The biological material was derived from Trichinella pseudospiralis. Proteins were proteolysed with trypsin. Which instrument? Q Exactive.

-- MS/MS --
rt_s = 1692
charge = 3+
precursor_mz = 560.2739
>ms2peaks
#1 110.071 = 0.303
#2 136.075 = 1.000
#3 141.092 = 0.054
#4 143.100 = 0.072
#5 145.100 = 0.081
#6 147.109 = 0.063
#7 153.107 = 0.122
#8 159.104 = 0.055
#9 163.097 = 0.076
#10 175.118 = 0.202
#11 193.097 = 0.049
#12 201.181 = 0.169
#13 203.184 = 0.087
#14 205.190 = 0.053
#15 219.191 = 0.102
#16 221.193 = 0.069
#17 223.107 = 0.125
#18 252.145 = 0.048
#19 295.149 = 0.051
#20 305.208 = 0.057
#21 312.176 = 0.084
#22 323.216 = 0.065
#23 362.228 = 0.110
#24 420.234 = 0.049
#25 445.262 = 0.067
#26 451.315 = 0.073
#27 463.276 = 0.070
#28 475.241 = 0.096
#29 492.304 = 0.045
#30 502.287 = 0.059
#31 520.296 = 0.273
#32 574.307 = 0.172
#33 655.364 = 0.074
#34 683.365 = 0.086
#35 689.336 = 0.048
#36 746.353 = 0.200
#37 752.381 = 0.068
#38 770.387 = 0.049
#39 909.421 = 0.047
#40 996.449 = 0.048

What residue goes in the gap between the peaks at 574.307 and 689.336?
gap=115.029; residue=aspartate (D); residue mass=115.027

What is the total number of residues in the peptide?
The peptide has 12 residues.

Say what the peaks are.
m/z 175.118: y1 +R
m/z 312.176: y2 +H
m/z 475.241: y3 +Y
m/z 574.307: y4 +V
m/z 689.336: y5 +D
m/z 746.353: y6 +G
m/z 909.421: y7 +Y
m/z 996.449: y8 +S
m/z 362.228: b1 +(itraq8)-G
m/z 463.276: b2 +T
m/z 520.296: b3 +G
m/z 683.365: b4 +Y
m/z 770.387: b5 +S
m/z 295.149: y2-NH3
m/z 502.287: b3-H2O
m/z 752.381: b5-H2O
m/z 492.304: a3
m/z 110.071: imm H
m/z 136.075: imm Y

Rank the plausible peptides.
#1 (itraq8)-GTGYSYGDVYHR - very strong, 99%